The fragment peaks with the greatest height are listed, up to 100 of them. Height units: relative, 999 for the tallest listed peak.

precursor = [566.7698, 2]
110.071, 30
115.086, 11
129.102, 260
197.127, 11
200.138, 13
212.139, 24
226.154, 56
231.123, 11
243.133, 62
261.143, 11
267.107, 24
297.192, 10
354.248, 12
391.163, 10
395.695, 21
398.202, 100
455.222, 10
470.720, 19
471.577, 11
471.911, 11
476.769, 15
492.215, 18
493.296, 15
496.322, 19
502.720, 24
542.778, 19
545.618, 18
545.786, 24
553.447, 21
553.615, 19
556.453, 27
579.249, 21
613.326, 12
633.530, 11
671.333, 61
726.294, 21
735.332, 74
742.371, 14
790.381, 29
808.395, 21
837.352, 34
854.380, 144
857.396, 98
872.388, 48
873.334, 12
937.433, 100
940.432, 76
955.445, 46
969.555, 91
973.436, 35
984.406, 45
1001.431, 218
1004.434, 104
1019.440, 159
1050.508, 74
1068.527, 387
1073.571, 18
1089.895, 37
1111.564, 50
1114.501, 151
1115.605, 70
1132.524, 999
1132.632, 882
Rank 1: KM(ox)DESKHEI
Confidence: very strong
Competing matches: none
Modifications: oxidation on M2
Theoretical neutral mass: 1131.5230 Da
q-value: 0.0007
Order taken from the database: S5-K6
Fragment matches: precursor 1132.52; b8 1001.43; b7-H2O 854.38; y8 1004.43; b8-CH4SO 937.43; y3 398.20; y7 857.40; y8-CH4SO 940.43; b6 735.33; y2-H2O 243.13; b6-CH4SO 671.33; b7 872.39; b8-NH3 984.41; a8 973.44; imm H 110.07; y8²⁺ 502.72; b2-CH4SO 212.14; b7-CH4SO 808.40; y8-CH4SO²⁺ 470.72; b8-H2O²⁺ 492.22; y6 742.37; y5 613.33; y2 261.14; b3 391.16

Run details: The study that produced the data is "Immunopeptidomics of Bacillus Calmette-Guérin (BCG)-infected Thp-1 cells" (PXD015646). The sample: organism: Homo sapiens infected with Mycobacterium bovis BCG; strain: THP-1; material: macrophage-like cells (PMA-differentiated); treatment: infection with BCG-GFP; extract: HLA class I-bound peptides (W6/32 immunoprecipitation); fraction: pooled even HPLC fractions. Data were acquired on peptides that had not been treated with a protease. Measurements were performed with Orbitrap Fusion Lumos as the instrument.